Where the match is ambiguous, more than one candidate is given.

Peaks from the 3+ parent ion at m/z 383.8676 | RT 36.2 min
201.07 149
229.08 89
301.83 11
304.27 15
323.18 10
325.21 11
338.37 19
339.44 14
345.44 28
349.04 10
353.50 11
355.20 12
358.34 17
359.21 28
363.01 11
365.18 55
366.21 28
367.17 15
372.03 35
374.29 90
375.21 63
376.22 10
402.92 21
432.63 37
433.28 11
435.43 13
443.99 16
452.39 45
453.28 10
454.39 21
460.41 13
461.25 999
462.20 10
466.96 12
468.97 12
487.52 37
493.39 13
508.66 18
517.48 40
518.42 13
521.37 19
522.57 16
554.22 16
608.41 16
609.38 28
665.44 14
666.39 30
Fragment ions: 359.21 [y6²⁺] | 432.63 [y7²⁺ +F] | 461.25 [y8²⁺ +G] | 229.08 [b2 +DL] | 452.39 [y8-H2O²⁺] | 201.07 [a2]
Sequence: DLGFDKVAER - 99%
Calculated mass: 1148.5826 Da
Matched intensity: 61%
Bond coverage: 3 of 9
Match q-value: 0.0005
Order taken from the database: D1-L2, D5-R10

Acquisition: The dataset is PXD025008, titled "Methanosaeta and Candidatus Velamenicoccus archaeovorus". Experimental condition: run type: fraction series; organism: Methanosaeta and Candidatus Velamenicoccus archaeovorus (enrichment culture); material: cells; medium: methanogenic medium with limonene as carbon source; fraction: gel slice 10. Cleavage enzyme: trypsin. Run on LTQ Orbitrap Velos, fragmented with CID. Fragment m/z values are accurate only to about 0.5.